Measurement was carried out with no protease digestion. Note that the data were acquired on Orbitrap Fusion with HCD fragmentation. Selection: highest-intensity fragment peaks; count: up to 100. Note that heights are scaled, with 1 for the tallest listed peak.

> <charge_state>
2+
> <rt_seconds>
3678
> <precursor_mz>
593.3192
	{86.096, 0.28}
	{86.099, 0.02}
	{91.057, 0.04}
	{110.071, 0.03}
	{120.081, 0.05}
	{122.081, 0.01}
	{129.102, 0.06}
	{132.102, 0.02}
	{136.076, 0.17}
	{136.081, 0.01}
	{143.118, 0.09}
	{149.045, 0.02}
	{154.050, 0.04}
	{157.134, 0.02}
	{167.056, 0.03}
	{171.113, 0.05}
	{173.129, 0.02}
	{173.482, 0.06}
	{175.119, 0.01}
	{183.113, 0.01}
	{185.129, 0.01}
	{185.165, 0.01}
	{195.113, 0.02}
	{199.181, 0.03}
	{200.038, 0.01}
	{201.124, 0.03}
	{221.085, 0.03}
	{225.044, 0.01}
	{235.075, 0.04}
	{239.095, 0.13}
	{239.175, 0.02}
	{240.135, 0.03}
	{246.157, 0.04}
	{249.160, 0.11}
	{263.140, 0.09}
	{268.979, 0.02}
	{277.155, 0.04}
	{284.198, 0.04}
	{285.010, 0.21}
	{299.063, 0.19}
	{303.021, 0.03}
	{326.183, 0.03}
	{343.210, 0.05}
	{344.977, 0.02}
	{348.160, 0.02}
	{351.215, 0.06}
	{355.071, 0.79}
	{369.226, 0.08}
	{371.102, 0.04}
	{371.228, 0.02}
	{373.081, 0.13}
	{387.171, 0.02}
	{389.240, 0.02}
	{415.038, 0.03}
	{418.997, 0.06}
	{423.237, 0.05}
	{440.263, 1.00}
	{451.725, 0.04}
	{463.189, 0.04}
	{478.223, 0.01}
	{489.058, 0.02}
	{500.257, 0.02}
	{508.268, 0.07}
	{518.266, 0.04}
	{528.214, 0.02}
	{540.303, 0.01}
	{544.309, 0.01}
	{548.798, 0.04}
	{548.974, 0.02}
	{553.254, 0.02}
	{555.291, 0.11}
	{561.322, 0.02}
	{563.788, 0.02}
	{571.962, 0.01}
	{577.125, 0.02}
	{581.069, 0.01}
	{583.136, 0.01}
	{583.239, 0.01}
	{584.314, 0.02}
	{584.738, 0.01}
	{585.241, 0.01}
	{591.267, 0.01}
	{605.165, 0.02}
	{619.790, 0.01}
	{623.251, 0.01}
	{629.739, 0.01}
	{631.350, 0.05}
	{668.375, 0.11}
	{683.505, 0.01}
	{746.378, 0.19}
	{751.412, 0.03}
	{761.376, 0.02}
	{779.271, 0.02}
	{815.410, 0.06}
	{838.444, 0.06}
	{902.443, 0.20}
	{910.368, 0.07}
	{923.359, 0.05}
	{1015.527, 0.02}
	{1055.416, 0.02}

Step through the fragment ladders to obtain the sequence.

The precursor's neutral mass is 1184.624 Da, given m/z 593.3192 and charge 2+.

y series | from C-terminus | start H2O + H+ (19.018):
y2 246.157: +227.139 = a gap that could be A + R, or L/I + N, or Q + V
y3 343.210: +97.053 = P
y4 440.263: +97.053 = P
y5 555.291: +115.028 = D
y6 668.375: +113.084 = L/I
y7 815.410: +147.035 = M(+15.99)
y8 902.443: +87.033 = S
y9 1015.527: +113.084 = L/I
Intact peptide (MH+) less the final y ion: 170.10 = a gap that could be A + V, or G + L/I

For the b series, read from the N-terminus and start from a proton (1.007):
b2 171.113: +170.106 = a gap that could be A + V, or G + L/I
b3 284.198: +113.085 = L/I
b4 371.228: +87.030 = S
b5 518.266: +147.038 = M(+15.99)
b6 631.350: +113.084 = L/I
b7 746.378: +115.028 = D

Putting the steps together: [gap 170.106]LSM[Oxidation]LDPP[gap 227.139]. This is not a full sequence. I and L are not distinguished.

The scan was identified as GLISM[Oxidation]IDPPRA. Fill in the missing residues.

170.106 Da is GL, whose residues add up to 170.106.
227.139 Da is RA, whose residues add up to 227.138.
The whole peptide comes to 1184.622 Da, against 1184.624 measured.

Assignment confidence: 99%
Assignments: 86.096 [imm. L/I], 143.118 [a2], 171.113 [b2], 173.129 [int IS-28], 183.113 [int IS-18], 195.113 [int PP], 201.124 [int IS], 235.075 [int SM[Oxidation]], 246.157 [y2], 284.198 [b3], 326.183 [y3-17], 343.210 [y3], 348.160 [int ISM[Oxidation]], 351.215 [int PPR], 371.228 [b4], 423.237 [y4-17], 440.263 [y4], 451.725 [y8^2+], 463.189 [int SM[Oxidation]ID], 500.257 [b5-18], 508.268 [y9^2+], 518.266 [b5], 548.798 [b10^2+], 555.291 [y5], 561.322 [prec-64^2+], 584.314 [prec-18^2+], 631.350 [b6], 668.375 [y6], 746.378 [b7], 751.412 [y7-64], 815.410 [y7], 838.444 [y8-64], 902.443 [y8], 1015.527 [y9]